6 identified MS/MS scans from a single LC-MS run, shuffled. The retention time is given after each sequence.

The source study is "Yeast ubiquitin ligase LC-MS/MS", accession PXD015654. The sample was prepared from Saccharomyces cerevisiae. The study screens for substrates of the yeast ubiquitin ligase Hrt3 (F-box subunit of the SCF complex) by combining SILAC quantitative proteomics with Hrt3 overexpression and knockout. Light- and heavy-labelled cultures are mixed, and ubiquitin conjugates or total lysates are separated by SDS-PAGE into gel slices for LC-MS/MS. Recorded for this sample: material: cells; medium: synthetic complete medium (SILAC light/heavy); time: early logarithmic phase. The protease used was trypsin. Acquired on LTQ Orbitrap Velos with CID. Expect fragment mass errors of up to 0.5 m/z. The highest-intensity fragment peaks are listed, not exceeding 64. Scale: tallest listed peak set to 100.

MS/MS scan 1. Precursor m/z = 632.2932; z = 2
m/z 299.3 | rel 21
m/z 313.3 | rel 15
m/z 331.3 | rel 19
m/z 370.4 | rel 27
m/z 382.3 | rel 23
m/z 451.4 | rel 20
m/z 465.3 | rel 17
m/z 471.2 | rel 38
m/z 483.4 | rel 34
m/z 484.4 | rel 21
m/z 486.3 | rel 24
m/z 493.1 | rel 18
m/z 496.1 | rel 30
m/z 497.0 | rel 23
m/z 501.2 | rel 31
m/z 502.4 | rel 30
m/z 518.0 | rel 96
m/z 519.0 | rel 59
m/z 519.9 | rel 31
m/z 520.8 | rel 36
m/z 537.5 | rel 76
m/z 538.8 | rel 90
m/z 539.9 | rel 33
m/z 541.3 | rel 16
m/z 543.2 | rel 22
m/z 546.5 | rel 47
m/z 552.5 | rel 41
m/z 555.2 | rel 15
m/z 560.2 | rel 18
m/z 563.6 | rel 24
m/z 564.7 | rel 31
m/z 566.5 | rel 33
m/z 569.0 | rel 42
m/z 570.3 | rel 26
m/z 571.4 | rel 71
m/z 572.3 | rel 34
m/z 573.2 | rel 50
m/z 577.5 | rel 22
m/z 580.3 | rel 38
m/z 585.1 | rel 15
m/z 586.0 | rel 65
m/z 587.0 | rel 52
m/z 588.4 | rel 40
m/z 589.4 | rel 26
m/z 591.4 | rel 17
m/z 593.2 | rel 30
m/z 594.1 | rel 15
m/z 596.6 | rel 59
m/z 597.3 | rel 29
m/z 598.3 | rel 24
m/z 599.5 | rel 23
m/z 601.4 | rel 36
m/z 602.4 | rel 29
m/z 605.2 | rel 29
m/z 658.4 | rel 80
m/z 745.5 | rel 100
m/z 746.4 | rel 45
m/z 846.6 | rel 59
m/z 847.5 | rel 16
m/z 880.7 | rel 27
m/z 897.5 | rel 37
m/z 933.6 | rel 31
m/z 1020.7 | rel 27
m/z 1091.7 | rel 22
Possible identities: {"TAASSTSSSNANR[+10.0083]": "very strong, 99%"}
Identified fragments: 299.3 is y2, 313.3 is b4-H2O, 331.3 is b4, 370.4 is y3, 484.4 is y4, 546.5 is y11++, 571.4 is y5, 572.3 is y5 isotope, 588.4 is b7-H2O, 658.4 is y6, 745.5 is y7, 746.4 is y7 isotope, 846.6 is y8, 847.5 is y8 isotope, 933.6 is y9, 1020.7 is y10, 1091.7 is y11
tR = 6.6 min

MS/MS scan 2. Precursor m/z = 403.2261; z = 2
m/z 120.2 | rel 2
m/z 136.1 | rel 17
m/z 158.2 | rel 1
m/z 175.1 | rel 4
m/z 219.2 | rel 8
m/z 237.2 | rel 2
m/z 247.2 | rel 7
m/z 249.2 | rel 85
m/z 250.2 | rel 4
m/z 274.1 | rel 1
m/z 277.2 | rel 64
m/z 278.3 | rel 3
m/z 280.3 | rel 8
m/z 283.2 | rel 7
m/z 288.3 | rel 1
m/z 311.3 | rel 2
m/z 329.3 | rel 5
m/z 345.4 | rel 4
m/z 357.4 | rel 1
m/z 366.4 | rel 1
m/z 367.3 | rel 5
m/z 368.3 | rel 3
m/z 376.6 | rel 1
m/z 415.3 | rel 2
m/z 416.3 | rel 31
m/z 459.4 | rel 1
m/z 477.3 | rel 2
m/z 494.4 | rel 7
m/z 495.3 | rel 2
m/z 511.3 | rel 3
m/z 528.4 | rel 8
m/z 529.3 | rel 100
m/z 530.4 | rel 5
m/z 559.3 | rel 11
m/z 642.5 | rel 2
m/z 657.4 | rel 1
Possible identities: {"YLLSSGR[+10.0083]": "very strong, 98%"}
Identified fragments: 249.2 is a2, 277.2 is b2, 329.3 is y3, 416.3 is y4, 477.3 is b4, 511.3 is y5-H2O, 529.3 is y5, 530.4 is y5 isotope
tR = 27.5 min

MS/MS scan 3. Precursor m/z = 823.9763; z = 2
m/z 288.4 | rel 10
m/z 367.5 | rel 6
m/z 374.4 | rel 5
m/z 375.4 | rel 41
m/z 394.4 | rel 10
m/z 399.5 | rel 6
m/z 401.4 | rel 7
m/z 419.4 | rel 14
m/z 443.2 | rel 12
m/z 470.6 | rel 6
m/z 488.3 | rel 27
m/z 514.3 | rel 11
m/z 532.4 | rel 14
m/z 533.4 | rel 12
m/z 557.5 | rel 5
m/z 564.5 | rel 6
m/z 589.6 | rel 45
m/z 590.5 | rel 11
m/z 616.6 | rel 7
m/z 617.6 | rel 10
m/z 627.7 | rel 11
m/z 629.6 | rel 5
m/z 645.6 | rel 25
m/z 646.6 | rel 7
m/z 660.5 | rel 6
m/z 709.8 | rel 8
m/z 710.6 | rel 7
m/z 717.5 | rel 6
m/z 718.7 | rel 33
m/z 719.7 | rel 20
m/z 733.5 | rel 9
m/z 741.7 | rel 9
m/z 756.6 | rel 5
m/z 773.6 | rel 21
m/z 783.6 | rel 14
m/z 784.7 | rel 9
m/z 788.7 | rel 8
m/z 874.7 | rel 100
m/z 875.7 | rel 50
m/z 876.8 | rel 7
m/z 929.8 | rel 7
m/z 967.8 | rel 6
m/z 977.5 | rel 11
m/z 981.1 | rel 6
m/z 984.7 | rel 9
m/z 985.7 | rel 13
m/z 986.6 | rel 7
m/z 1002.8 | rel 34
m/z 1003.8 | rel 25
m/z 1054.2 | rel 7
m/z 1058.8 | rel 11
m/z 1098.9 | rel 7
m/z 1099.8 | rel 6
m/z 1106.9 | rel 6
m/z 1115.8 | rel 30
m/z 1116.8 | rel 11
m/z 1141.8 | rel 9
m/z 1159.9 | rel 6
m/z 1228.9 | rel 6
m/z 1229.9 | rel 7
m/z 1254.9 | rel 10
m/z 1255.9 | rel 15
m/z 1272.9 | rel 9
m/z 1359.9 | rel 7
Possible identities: {"ASFLLLQGVETLSLR": "very strong, 99%"}
Identified fragments: 288.4 is y2 or b3-H2O, 375.4 is y3, 401.4 is b4-H2O, 419.4 is b4, 470.6 is y4-H2O, 488.3 is y4, 514.3 is b5-H2O, 532.4 is b5, 589.6 is y5, 590.5 is y5 isotope, 617.6 is a6, 627.7 is b6-H2O, 645.6 is b6, 646.6 is b6 isotope, 718.7 is y6, 719.7 is y6 isotope, 756.6 is b7-NH3, 773.6 is b7, 788.7 is y14++, 874.7 is y8, 875.7 is y8 isotope, 929.8 is b9, 984.7 is y9-H2O, 985.7 is y9-NH3, 986.6 is y9-NH3 isotope, 1002.8 is y9, 1003.8 is y9 isotope, 1058.8 is b10, 1098.9 is y10-NH3, 1099.8 is y10-NH3 isotope, 1115.8 is y10, 1116.8 is y10 isotope, 1141.8 is b11-H2O, 1159.9 is b11, 1228.9 is y11, 1254.9 is b12-H2O, 1255.9 is b12-NH3, 1272.9 is b12, 1359.9 is b13
tR = 56.5 min

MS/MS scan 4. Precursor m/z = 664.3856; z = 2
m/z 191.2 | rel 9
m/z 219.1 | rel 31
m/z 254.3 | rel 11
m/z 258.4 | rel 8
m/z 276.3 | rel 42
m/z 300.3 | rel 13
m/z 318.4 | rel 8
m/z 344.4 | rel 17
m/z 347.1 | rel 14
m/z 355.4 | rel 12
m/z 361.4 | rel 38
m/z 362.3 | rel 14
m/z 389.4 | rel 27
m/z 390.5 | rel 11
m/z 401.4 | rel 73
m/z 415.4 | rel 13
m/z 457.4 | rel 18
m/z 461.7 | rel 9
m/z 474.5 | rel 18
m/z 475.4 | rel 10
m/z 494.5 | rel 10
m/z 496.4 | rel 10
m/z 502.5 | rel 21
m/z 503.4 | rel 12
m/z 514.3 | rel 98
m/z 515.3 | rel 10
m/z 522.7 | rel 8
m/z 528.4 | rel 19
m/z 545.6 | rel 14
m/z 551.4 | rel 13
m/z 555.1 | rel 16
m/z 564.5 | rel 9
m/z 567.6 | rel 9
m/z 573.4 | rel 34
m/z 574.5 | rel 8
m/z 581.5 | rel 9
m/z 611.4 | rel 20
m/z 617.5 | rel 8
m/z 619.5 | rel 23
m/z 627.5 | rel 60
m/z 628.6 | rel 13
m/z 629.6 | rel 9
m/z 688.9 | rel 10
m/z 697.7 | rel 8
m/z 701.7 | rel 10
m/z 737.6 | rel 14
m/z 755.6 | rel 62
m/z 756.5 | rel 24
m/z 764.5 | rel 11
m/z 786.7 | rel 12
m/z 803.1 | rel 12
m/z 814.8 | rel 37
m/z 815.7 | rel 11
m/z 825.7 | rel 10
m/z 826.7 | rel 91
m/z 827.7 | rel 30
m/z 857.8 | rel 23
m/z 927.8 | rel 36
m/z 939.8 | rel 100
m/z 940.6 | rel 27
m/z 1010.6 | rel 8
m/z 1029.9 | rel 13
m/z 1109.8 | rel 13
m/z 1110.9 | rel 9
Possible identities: {"AFGILAQLITDR[+10.0083]": "very strong, 99%"}
Identified fragments: 219.1 is b2, 258.4 is b3-H2O, 276.3 is b3, 300.3 is y2, 361.4 is a4, 389.4 is b4, 401.4 is y3, 474.5 is a5, 502.5 is b5, 514.3 is y4, 515.3 is y4 isotope, 573.4 is b6, 574.5 is b6 isotope, 627.5 is y5, 628.6 is y5 isotope, 701.7 is b7, 737.6 is y6-H2O, 755.6 is y6, 756.5 is y6 isotope, 786.7 is a8, 814.8 is b8, 815.7 is b8 isotope, 826.7 is y7, 827.7 is y7 isotope, 927.8 is b9, 939.8 is y8, 940.6 is y8 isotope, 1010.6 is b10-H2O, 1109.8 is y10, 1110.9 is y10 isotope
tR = 55.3 min

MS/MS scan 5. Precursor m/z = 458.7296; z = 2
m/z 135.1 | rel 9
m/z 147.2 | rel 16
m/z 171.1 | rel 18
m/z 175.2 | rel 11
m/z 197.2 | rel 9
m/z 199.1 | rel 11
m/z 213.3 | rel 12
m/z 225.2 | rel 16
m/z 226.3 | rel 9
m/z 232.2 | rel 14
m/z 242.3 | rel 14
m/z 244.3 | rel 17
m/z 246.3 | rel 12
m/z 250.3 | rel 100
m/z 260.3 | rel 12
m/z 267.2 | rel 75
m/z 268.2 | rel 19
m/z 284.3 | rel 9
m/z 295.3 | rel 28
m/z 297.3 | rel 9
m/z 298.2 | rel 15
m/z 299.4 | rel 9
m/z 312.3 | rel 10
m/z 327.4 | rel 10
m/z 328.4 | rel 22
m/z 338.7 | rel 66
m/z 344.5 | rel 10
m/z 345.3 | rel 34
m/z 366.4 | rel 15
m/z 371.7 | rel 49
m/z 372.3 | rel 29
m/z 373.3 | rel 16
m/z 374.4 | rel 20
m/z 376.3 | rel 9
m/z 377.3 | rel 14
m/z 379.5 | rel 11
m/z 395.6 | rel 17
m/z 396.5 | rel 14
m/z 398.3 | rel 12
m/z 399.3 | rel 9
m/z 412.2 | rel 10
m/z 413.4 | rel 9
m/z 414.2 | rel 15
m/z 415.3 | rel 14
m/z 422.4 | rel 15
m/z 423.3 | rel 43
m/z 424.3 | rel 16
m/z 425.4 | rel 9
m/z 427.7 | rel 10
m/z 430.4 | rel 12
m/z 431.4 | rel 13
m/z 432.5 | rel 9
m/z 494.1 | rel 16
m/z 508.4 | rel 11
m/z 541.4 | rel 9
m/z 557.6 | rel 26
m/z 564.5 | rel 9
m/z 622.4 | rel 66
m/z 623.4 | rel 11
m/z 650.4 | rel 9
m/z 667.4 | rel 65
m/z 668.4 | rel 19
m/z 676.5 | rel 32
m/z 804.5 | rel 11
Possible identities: {"FFQEDPK[+6.0201]": "strong, 85%"}
Identified fragments: 232.2 is y2-H2O, 250.3 is y2, 267.2 is a2, 295.3 is b2, 423.3 is b3, 424.3 is b3 isotope, 622.4 is y5, 623.4 is y5 isotope, 650.4 is b5-NH3, 667.4 is b5, 668.4 is b5 isotope
tR = 26.5 min

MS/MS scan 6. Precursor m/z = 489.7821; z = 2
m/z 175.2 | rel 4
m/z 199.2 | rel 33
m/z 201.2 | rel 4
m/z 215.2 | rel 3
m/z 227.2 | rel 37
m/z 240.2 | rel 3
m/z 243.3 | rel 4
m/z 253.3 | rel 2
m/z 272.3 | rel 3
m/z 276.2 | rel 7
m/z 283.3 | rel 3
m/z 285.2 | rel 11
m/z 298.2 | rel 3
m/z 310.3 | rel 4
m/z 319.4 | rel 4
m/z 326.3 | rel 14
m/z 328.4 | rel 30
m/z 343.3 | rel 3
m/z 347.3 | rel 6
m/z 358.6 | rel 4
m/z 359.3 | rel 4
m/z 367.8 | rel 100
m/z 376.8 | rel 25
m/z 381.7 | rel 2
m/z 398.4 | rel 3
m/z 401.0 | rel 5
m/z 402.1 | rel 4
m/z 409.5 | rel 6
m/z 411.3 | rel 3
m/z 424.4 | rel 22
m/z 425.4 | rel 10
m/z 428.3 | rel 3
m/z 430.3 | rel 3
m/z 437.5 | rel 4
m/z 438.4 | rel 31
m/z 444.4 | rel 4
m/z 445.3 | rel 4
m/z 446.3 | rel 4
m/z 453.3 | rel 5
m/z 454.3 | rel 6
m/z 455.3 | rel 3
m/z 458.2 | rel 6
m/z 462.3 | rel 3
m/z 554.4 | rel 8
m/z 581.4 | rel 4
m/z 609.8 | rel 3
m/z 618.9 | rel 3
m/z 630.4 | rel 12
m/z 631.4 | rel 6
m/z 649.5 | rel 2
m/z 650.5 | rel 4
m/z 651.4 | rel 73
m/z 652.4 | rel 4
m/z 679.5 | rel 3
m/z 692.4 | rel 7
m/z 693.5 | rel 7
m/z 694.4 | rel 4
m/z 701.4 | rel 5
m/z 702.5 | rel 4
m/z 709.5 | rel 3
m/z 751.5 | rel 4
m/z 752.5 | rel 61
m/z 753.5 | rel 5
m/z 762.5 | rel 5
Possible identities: {"LLTPENASK[+6.0201]": "strong, 95%"}
Identified fragments: 199.2 is a2, 227.2 is b2, 240.2 is y2, 310.3 is b3-H2O, 326.3 is y6++, 328.4 is b3, 367.8 is y7-H2O++, 376.8 is y7++, 424.4 is y8-H2O++, 425.4 is y4 or b4, 554.4 is y5 or b5, 650.5 is b6-H2O, 651.4 is y6, 652.4 is y6 isotope, 752.5 is y7, 753.5 is y7 isotope
tR = 25.4 min